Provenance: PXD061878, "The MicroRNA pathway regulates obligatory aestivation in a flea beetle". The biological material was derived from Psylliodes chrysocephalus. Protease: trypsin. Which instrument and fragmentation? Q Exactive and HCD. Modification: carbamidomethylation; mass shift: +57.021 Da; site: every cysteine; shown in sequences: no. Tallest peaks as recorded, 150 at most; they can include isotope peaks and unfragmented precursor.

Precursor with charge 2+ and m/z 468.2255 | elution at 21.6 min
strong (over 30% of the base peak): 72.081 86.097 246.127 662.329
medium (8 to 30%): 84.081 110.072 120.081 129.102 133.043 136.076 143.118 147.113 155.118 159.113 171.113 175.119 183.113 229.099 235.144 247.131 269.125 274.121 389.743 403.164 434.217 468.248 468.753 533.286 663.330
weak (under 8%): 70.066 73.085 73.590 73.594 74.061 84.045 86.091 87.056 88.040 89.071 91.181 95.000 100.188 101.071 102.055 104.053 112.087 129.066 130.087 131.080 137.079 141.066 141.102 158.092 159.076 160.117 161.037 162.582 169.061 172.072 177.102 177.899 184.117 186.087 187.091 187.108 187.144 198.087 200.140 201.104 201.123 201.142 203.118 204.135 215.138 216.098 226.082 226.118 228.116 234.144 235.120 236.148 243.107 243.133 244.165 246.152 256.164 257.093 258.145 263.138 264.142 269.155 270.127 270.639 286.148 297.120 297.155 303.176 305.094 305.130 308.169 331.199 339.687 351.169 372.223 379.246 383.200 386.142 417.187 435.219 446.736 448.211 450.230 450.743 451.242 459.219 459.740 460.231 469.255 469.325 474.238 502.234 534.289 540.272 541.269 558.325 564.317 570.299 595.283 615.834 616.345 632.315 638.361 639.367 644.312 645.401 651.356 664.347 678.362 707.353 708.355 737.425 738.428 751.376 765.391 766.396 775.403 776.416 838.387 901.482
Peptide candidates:
- CLEVMQR - 99%
Mods: only the fixed ones
Chemical formula: C37H66N12O12S2
Matched intensity: 47%
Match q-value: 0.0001
Organism: Psylliodes chrysocephalus
Stretches of unproven order: C1-L2
Explained peaks: y1 175.12, y2 303.18, y3 434.22, y4 533.29, y5 662.33, b2 274.12, b3 403.16, b4 502.23, y1-NH3 158.09, y2-NH3 286.15, y3-NH3 417.19, y5-H2O 644.31, a1 133.04, a2 246.13, a4 474.24, prec-H2O++ 459.22, internal LE-CO 215.14, internal LE 243.13, Imm-V 72.08, Imm-E-H2O 84.05, Imm-L/I 86.10, Imm-Q 101.07, Imm-E 102.06, Imm-M 104.05, Imm-R-NH3 112.09, Imm-V M+1 73.09, a2 M+1 247.13, y3 M+1 435.22, y4 M+1 534.29, y5 M+1 663.33